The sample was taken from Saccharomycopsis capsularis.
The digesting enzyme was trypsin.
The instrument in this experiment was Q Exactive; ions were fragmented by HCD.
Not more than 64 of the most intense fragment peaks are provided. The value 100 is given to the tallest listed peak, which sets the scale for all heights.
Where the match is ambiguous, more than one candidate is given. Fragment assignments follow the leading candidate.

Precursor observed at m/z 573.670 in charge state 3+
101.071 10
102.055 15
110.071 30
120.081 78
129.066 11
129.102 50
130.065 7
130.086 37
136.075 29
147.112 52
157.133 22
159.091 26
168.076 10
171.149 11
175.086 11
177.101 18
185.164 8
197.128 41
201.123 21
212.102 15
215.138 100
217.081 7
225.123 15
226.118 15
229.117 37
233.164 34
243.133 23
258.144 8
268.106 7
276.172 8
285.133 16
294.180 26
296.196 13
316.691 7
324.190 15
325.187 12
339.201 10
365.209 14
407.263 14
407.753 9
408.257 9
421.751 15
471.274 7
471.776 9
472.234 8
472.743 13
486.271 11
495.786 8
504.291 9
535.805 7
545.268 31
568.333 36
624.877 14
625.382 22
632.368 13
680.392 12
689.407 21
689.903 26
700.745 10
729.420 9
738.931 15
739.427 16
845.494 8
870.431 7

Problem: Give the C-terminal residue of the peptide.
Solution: K, lysine.

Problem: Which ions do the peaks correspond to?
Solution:
  147.112 y1
  294.180 y2
  407.263 y3
  632.368 y5
  316.691 y5(2+)
  568.333 y9(2+)
  624.877 y10(2+)
  689.407 y11(2+)
  738.931 y12(2+)
  243.133 b2
  129.102 y1-H2O
  130.086 y1-NH3
  276.172 y2-H2O
  680.392 y11-H2O(2+)
  225.123 b2-H2O
  324.190 b3-H2O
  535.805 b9-NH3(2+)
  102.055 a1
  215.138 a2
  201.123 internal-VE-CO
  226.118 internal-PQ
  229.117 internal-VE
  339.201 internal-PQL
  486.271 internal-PQLF
  101.071 imm Q
  110.071 imm H
  120.081 imm F
  689.903 y11(2+)+i
  739.427 y12(2+)+i

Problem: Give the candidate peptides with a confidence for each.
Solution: ELVELPLRHPQLFK 0.99

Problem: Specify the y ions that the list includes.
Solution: y1, y2, y3, y5, y9, y10, y11 and y12.

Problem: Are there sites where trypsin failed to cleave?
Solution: Yes: after R8 (1 in all).

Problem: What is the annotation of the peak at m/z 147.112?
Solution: m/z 147.112: y1, the last residue (K), charge 1+.

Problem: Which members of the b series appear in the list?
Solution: b2.